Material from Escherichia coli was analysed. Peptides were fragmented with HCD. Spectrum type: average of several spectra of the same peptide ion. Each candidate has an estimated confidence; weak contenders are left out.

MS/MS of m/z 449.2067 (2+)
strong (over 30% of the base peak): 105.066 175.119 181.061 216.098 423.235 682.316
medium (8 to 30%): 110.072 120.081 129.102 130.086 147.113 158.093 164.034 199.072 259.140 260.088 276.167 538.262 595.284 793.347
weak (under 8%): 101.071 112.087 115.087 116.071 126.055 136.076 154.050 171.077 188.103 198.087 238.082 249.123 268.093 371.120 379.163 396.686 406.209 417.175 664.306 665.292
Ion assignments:
y1 175.12
y2 276.17
y3 423.24
y4 538.26
y5 595.28
y6 682.32
b2 216.10
y1-NH3 158.09
y2-NH3 259.14
y3-NH3 406.21
y6-H2O 664.31
y6-NH3 665.29
y7-NH3 793.35
y7-H2O^2+ 396.69
b2-H2O 198.09
b2-NH3 199.07
a2 188.10
internal FT 249.12
internal SGD 260.09
imm Q 101.07
imm R-NH3 112.09
imm F 120.08
Peptide call: SQSGDFTR
Estimated confidence: 99%
Next best: none close
Modifications: none | Calculated mass: 896.3988 Da | Share of listed intensity explained: 63% | Bond coverage: 6 of 7 | From protein: Galactofuranose-binding protein YtfQ (ytfQ, P39325) | Protein positions: 186-193